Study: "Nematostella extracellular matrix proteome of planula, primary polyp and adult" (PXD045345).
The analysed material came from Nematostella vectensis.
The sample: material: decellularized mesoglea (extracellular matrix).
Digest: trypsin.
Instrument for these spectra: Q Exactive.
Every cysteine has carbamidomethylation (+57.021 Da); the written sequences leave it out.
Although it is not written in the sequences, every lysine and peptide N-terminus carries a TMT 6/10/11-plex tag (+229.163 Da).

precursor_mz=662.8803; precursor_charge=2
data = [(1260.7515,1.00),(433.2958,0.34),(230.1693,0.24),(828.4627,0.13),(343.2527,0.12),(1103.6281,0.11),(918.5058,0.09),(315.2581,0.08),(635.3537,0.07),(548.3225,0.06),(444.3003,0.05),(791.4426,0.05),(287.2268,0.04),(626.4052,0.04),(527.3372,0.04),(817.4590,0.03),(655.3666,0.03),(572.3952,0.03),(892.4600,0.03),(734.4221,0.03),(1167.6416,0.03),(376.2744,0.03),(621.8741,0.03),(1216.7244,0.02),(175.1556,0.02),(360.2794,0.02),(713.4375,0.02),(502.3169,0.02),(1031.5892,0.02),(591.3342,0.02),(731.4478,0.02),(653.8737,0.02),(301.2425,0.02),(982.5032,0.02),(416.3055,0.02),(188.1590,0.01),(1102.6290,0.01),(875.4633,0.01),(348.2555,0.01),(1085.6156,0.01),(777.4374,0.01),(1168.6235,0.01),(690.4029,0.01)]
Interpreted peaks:
376.2744: y1
433.2958: y2
548.3225: y3
635.3537: y4
734.4221: y5
982.5032: y7
343.2527: b1
444.3003: b2
591.3342: b3
690.4029: b4
777.4374: b5
892.4600: b6
817.4590: y6-CH4SO
918.5058: y7-CH4SO
527.3372: b3-CH4SO
626.4052: b4-CH4SO
713.4375: b5-CH4SO
828.4627: b6-CH4SO
315.2581: a1
416.3055: a2
653.8737: prec-H2O(2+)
230.1693: intact tag
Best match: ITM[+15.9949]VSN[+0.9840]GK, probability 99%
Modified residues: oxidation on M3 and deamidation on N6 | Chemical formula: C51[13C]8H103N11[15N]2O18S | Calculated mass: 1323.7474 Da | Share of listed intensity explained: 49% | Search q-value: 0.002 | Protein match: Band 7 domain-containing protein (NEMVEDRAFT_v1g160746, A7RMZ4) | Position in protein: 380-387 | Precursor neutral mass: 1323.746 Da | Residues the ladder does not order: none